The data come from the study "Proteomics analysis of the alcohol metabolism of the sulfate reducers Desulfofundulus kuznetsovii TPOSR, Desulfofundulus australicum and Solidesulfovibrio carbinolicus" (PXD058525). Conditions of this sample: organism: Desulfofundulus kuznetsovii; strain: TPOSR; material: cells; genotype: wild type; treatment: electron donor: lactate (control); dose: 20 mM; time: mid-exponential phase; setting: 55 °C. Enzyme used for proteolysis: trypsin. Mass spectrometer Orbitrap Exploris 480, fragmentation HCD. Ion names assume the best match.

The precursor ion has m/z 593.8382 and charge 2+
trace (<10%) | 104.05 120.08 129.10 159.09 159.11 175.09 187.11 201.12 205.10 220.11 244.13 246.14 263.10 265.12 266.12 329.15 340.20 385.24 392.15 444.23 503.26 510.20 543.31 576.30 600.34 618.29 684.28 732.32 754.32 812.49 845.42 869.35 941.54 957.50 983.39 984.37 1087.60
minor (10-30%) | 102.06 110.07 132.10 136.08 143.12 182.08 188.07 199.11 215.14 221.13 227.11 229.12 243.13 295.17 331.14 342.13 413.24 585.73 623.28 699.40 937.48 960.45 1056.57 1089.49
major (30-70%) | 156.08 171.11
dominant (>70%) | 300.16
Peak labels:
y1 132.10
y2 246.14
y10 1087.60
b2 187.11
b5 543.31
b6 600.34
b7 699.40
b8 812.49
b9 941.54
y2-NH3 229.12
a2 159.11
Imm-E 102.06
Likeliest peptide: VSDKIGVIENL (confidence 90%)
PTMs: none | Precursor mass error: +1.1 ppm | Bond coverage: 8 of 10 | Observed mass: 1185.662 Da | Cleavage: one end was not made by the enzyme | Order not shown by the fragments: D3-I5